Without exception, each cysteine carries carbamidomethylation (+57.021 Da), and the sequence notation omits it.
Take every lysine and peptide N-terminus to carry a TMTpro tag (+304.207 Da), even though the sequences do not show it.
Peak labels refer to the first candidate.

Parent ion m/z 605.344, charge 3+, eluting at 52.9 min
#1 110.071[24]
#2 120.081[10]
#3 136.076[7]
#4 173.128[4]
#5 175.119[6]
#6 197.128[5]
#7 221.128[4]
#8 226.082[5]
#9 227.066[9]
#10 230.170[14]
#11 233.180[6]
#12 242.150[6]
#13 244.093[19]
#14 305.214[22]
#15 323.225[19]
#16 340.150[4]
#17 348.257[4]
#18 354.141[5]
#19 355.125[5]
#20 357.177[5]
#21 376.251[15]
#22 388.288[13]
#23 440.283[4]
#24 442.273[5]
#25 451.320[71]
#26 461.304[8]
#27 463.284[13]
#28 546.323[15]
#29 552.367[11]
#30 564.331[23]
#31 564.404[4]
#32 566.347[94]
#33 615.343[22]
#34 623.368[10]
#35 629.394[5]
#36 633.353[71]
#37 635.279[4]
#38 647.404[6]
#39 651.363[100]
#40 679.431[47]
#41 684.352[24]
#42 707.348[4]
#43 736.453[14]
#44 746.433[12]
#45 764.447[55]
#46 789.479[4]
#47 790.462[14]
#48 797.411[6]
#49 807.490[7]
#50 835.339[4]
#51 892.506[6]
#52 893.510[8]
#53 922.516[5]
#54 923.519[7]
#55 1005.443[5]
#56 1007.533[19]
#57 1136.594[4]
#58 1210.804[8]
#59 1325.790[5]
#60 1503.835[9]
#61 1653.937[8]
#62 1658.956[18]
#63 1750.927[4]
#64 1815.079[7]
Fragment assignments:
LQ internal 242.150
QD internal 244.093
whole tag 305.214
a1 348.257
LQD internal 357.177
b1 376.251
y1 451.320
b2 463.284
b3-18 546.323
b3 564.331
y2 566.347
a4 623.368
b4-18 633.353
b4 651.363
y3 679.431
a5 736.453
b5-18 746.433
b5 764.447
y4-18 789.479
y4-17 790.462
y4 807.490
b6 892.506
y5 922.516
b7 1007.533
Leading candidate: ASTSLQDQLDK
Probability correct: 99%
Mods: only the fixed ones
Chemical formula: C65[13C]14H134N16[15N]4O27
Calculated monoisotopic mass: 1813.0078 Da
Matched intensity: 66%
Residues whose order the peaks leave open: none

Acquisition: organism=Rattus norvegicus. Recorded for this sample: material: hippocampus; time: young adult (8 weeks old at start); tmt mix: ethanol gavage and water gavage rats; fraction: 22. Proteolysis was carried out with trypsin. The measurements were made on Q Exactive HF.